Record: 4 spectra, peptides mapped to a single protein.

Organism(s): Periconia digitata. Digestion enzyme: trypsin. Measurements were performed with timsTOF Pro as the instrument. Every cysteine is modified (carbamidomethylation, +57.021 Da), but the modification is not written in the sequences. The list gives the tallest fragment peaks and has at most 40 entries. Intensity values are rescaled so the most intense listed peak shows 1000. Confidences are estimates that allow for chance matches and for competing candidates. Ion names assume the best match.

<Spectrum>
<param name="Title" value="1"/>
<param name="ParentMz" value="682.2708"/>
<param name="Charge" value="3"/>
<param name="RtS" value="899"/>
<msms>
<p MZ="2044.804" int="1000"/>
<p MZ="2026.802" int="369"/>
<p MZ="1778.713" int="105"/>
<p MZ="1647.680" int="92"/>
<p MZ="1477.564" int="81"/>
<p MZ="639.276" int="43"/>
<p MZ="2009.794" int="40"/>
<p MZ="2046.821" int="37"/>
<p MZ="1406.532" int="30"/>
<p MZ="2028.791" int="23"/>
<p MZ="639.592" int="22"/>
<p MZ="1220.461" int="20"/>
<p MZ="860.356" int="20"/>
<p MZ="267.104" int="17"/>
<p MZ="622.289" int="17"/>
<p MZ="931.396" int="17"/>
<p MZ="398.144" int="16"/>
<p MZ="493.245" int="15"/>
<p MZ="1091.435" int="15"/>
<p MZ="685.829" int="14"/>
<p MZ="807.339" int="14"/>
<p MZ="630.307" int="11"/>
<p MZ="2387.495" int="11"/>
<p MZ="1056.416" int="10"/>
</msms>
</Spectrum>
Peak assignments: 267.104 = b2 | 398.144 = b3 | 493.245 = y4 | 630.307 = y5 | 639.276 = b6 | 807.339 = b8-H2O | 860.356 = y7 | 931.396 = y8 | 1091.435 = y9 | 1220.461 = y10 | 1406.532 = y12 | 1477.564 = y13 | 1647.680 = y15 | 1778.713 = y16 | 2044.804 = precursor
Call: EHMGLAGEECADDHGFNR
Estimated probability: 0.99

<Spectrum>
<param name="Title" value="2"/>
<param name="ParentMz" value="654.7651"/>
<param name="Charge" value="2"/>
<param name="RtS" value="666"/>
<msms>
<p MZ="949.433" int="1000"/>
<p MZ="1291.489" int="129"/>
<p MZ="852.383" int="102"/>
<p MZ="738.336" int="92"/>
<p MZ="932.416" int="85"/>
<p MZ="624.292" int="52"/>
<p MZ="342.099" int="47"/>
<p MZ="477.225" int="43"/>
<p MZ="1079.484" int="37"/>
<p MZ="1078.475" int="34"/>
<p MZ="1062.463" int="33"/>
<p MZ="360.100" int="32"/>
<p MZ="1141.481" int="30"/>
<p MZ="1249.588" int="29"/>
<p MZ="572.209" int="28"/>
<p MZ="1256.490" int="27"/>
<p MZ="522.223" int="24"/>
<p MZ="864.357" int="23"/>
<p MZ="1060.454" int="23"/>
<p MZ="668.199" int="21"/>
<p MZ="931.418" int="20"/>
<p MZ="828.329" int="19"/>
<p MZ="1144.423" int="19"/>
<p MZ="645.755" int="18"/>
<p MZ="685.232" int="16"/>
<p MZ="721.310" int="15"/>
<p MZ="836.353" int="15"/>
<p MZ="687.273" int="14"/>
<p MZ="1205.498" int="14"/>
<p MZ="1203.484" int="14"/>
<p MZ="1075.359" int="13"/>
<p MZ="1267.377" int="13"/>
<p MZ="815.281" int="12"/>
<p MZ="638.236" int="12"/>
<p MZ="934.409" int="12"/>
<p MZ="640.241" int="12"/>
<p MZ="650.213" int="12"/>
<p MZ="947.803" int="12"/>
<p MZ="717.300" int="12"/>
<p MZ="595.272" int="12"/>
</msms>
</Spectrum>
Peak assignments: 360.100 = b3 | 477.225 = y4 | 624.292 = y5 | 645.755 = precursor-H2O++ | 668.199 = b6-NH3 | 685.232 = b6 | 721.310 = y6-NH3 | 738.336 = y6 | 815.281 = b7-NH3 | 852.383 = y7 | 931.418 = y8-H2O | 932.416 = y8-NH3 | 949.433 = y8 | 1060.454 = y9-H2O | 1078.475 = y9 | 1079.484 = y9 iso1 | 1144.423 = b10-H2O
Call: DDEPNNFNESK
Estimated probability: 0.99

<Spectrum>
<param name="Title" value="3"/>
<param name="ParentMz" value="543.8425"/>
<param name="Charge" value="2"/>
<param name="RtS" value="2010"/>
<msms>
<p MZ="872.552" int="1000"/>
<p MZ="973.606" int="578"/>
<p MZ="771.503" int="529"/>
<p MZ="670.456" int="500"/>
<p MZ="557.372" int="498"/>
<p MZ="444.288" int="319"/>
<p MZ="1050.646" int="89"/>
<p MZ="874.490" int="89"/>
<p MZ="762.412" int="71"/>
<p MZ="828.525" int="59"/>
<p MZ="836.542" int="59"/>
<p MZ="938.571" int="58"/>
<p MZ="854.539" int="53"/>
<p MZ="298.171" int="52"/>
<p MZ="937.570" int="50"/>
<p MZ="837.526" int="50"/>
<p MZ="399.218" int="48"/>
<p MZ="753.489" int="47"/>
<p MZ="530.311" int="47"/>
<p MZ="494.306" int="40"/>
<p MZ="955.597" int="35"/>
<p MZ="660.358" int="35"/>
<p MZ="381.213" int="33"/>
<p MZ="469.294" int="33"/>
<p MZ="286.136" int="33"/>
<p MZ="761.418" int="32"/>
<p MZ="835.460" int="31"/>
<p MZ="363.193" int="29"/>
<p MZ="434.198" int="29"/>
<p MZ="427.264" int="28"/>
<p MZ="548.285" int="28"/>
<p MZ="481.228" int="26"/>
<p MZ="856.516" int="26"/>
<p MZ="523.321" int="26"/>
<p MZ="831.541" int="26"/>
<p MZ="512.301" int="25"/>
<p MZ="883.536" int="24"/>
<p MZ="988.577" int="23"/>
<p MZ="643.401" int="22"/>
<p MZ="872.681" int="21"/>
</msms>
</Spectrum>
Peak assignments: 298.171 = b3-H2O | 399.218 = b4-H2O | 427.264 = y4-NH3 | 444.288 = y4 | 512.301 = b5-H2O | 530.311 = b5 | 557.372 = y5 | 643.401 = b6 | 670.456 = y6 | 753.489 = y7-H2O | 771.503 = y7 | 854.539 = y8-H2O | 872.552 = y8 | 955.597 = y9-H2O | 973.606 = y9
Call: ITTTLLGVLR
Estimated probability: 0.99

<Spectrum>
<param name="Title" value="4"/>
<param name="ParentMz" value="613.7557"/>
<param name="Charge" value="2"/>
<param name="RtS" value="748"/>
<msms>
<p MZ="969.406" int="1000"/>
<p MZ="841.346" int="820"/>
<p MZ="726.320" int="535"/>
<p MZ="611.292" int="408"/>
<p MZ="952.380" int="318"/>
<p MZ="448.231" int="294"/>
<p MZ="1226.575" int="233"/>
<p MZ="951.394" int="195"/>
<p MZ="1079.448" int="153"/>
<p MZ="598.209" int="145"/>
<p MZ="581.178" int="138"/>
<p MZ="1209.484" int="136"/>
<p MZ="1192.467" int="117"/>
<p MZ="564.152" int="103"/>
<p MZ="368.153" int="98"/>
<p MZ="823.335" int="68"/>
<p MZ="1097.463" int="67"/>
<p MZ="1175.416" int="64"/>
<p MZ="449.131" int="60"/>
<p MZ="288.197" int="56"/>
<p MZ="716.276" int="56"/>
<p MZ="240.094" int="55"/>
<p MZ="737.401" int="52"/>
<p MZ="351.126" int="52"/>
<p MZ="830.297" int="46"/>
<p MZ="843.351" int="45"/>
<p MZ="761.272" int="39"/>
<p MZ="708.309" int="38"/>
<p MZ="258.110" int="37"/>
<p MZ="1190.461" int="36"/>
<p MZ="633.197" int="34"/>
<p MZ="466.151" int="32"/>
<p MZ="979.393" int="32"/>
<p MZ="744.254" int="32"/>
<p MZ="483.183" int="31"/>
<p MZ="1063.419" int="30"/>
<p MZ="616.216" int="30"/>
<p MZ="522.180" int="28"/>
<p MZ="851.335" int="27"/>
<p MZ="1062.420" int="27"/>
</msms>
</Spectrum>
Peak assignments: 240.094 = b2-H2O | 258.110 = b2 | 368.153 = b3-H2O | 448.231 = y3 | 483.183 = b4-H2O | 522.180 = int(QDDY) | 598.209 = b5-H2O | 611.292 = y4 | 616.216 = b5 | 708.309 = y5-H2O | 726.320 = y5 | 761.272 = b6-H2O | 823.335 = y6-H2O | 841.346 = y6 | 951.394 = y7-H2O | 952.380 = y7-NH3 | 969.406 = y7 | 1079.448 = y8-H2O | 1097.463 = y8
Call: EQQDDYCIR
Estimated probability: 0.99

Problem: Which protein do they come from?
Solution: acetyl-CoA C-acetyltransferase (PDIGIT_LOCUS2014, A0A9W4U300).

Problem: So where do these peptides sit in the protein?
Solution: EHMGLAGEECADDHGFNR (107-124), EQQDDYCIR (125-133), DDEPNNFNESK (170-180), ITTTLLGVLR (311-320).

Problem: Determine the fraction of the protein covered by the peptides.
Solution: Residues covered: 48; residues in the protein: 347; coverage: 14%.